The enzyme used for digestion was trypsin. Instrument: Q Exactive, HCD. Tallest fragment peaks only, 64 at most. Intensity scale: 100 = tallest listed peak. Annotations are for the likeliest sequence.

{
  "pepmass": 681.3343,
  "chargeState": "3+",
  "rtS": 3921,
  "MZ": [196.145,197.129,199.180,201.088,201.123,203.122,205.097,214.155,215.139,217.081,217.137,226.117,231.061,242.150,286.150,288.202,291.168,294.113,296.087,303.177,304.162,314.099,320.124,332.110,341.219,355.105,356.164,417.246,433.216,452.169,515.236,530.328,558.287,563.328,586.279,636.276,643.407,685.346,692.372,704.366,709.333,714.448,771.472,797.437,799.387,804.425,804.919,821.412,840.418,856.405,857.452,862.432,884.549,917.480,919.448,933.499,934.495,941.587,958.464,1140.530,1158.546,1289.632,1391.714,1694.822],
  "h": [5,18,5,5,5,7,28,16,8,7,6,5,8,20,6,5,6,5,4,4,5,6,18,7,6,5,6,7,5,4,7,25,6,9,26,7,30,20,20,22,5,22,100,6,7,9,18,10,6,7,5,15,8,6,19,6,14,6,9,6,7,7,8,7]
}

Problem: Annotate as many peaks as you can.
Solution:
m/z 303.177: y(2) +QR
m/z 563.328: y(4) +LF
m/z 692.372: y(5) +E
m/z 821.412: y(6) +E
m/z 934.495: y(7) +L
m/z 704.366: y(11) 2+
m/z 804.425: y(13) 2+ +TV
m/z 919.448: y(15) 2+ +DD
m/z 205.097: b(2) +GF
m/z 320.124: b(3) +D
m/z 286.150: y(2)-NH3
m/z 433.216: y(3)-NH3
m/z 917.480: y(7)-NH3
m/z 1289.632: y(10)-NH3
m/z 314.099: DDT-H2O internal
m/z 332.110: DDT internal

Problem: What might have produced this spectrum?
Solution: GFDDTVTSERLEELFQR
Confidence in the match: 99%
Runners-up: none

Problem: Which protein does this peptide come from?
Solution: Polyadenylate-binding protein (LMXM_34_4130, E9B6U3), residues 294 to 310.

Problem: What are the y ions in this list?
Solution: y2, y4, y5, y6, y7, y11, y13 and y15.

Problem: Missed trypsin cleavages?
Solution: n = 1; after R10.